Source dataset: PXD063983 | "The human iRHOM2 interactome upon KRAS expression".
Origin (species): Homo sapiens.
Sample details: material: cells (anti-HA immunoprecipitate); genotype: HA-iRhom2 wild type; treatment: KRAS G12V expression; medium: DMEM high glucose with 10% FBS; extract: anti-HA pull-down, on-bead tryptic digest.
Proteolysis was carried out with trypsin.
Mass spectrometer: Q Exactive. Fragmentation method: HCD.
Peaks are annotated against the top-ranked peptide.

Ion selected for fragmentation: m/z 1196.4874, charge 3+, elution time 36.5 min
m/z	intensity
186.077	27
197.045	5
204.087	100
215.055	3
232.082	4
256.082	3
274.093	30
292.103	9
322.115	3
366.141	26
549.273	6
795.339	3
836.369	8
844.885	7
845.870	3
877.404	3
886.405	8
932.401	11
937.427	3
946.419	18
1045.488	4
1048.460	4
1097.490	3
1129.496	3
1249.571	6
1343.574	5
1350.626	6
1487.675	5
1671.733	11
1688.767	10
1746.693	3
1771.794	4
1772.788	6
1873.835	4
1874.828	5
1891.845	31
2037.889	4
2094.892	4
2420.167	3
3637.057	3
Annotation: [(186.08, "ox HexNAc-H2O"), (204.09, "ox HexNAc"), (274.09, "ox NeuAc-H2O"), (292.10, "ox NeuAc"), (322.12, "b3-NH3"), (366.14, "ox HexHexNAc"), (549.27, "y4"), (795.34, "y6"), (844.89, "Y0^2"), (877.40, "b8-NH3"), (932.40, "y7"), (946.42, "Y1^2"), (1045.49, "y8"), (1249.57, "y10"), (1350.63, "y11"), (1487.68, "y12"), (1688.77, "Y0"), (1891.85, "Y1"), (2037.89, "Y1+Fuc"), (2094.89, "Y2")]
Peptide call: SN(+1897.68)HTGFLHMDC(+57.02)EIK picked at isotope +1
Confidence: fairly high
PTMs: an N-glycan of composition HexNAc4Hex4Fuc1NeuAc1 on N2 and carbamidomethylation on C11 | Chemical formula: C144H228N26O75S2 | Theoretical neutral mass: 3585.4268 Da | Matched intensity: 78% | Backbone bonds with an ion: 7 of 13 | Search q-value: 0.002 | Protein match: Inactive rhomboid protein 2 (RHBDF2, Q6PJF5) | Residues: 583-596 | Taxon: Homo sapiens | Neutral mass: 3586.440 Da (M+1 peak) | Order taken from the database: S1-N2, G5-F6, M9-D10, C11-K14